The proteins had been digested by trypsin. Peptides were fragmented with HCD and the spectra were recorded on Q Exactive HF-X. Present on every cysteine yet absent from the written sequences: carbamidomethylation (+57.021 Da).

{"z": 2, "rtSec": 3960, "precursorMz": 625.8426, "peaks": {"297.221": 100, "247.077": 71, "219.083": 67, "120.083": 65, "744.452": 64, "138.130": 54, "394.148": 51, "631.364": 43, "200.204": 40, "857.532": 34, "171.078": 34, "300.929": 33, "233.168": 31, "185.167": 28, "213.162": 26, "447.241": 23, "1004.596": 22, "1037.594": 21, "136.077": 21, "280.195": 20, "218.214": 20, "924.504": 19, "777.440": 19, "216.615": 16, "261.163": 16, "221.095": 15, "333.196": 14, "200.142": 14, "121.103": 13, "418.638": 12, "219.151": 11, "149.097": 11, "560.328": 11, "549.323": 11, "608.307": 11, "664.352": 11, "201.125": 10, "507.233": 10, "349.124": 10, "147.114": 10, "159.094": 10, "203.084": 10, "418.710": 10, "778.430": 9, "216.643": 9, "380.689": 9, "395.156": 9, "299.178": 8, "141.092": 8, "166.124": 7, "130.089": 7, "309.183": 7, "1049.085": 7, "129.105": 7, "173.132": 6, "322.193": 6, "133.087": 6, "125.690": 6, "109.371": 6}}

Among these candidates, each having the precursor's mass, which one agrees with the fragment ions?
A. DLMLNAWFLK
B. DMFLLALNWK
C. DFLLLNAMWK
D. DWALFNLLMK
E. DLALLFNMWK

DMFLLALNWK, choice B. The number of matched b and y ions is 2 for A, 11 for B, 2 for C, 1 for D and 2 for E.

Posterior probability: 99%
Ion assignments:
247.077 → b_2
219.083 → a_2
120.083 → immonium F
744.452 → y_6
394.148 → b_3
631.364 → y_5
857.532 → y_7
447.241 → y_3
1004.596 → y_8
333.196 → y_2
560.328 → y_4
507.233 → b_4
147.114 → y_1
159.094 → immonium W
130.089 → y_1-NH3
129.105 → y_1-H2O